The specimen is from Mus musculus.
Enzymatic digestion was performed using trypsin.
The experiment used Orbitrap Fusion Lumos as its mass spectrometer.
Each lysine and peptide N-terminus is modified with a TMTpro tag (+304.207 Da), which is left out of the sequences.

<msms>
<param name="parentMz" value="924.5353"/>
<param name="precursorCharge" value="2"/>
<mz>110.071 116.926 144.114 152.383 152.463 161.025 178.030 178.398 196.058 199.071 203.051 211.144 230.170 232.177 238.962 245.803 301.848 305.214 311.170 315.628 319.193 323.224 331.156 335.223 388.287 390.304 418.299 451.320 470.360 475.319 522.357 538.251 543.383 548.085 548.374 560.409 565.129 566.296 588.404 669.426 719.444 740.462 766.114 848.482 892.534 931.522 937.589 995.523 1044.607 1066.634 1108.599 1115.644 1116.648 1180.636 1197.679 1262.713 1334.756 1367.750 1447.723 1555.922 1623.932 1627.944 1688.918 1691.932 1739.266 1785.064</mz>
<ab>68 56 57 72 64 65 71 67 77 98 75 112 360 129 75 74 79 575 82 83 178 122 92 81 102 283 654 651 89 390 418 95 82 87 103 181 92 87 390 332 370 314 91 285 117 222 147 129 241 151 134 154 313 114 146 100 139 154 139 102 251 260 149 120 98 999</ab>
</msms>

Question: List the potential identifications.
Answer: LGLMEM(ox)IAFAK
Confidence: 99%

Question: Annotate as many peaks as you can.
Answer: 451.320 (y_1), 522.357 (y_2), 669.426 (y_3), 740.462 (y_4), 418.299 (b_1), 475.319 (b_2), 588.404 (b_3), 719.444 (b_4), 848.482 (b_5), 995.523 (b_6), 1108.599 (b_7), 931.522 (b_6-CH4SO), 1044.607 (b_7-CH4SO), 1115.644 (b_8-CH4SO), 1262.713 (b_9-CH4SO), 390.304 (a_1), 560.409 (a_3), 892.534 (precursor-CH4SO++), 305.214 (whole tag)

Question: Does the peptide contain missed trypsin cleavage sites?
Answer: No.

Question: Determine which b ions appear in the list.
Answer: b1, b2, b3, b4, b5, b6 and b7.

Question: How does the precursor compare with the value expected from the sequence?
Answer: By calculation the m/z is 924.5346, which means an error of +0.8 ppm.

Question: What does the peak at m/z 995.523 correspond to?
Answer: At m/z 995.523 the ion is b_6, which denotes the first 6 residues (LGLMEM), charge 1+.